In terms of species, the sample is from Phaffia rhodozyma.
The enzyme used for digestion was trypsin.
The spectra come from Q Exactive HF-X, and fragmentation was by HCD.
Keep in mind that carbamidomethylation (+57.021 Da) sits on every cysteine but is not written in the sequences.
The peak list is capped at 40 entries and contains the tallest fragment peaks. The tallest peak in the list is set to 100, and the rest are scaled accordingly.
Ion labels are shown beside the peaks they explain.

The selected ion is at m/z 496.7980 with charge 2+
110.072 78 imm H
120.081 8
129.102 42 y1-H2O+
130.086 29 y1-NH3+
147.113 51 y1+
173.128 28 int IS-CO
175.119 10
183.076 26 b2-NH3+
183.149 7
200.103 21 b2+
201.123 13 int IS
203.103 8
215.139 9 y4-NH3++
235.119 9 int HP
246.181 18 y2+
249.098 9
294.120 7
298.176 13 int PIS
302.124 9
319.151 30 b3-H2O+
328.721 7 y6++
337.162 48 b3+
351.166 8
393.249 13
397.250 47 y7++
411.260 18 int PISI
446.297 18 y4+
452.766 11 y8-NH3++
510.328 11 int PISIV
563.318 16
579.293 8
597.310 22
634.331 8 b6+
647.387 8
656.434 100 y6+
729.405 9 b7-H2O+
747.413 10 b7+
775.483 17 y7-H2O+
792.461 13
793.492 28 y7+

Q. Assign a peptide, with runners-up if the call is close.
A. AQHPISIVK, 0.99

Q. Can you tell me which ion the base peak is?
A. You are looking at y6+ at m/z 656.434, which corresponds to the last 6 residues (PISIVK), charge 1+.